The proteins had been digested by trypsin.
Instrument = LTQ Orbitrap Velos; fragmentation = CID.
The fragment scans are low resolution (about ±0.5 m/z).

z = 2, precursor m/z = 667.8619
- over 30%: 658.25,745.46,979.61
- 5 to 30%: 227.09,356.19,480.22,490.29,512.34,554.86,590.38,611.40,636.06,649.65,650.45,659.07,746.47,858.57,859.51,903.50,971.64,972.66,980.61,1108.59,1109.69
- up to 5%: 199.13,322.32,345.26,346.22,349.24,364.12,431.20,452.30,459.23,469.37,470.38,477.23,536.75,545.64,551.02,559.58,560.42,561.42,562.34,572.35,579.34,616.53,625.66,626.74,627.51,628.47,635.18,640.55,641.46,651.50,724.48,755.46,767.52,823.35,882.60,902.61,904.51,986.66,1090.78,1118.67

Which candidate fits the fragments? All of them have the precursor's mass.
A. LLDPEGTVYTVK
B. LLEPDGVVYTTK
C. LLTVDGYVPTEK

Select B (LLEPDGVVYTTK).

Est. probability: 0.99
Identified fragments:
199.13 → a2
227.09 → b2
349.24 → y3
356.19 → b3
490.29 → y9^2+
512.34 → y4
554.86 → y10^2+
611.40 → y5
724.48 → b7
767.52 → y7
823.35 → b8
979.61 → y9
980.61 → y9 M+1
1108.59 → y10
1109.69 → y10 M+1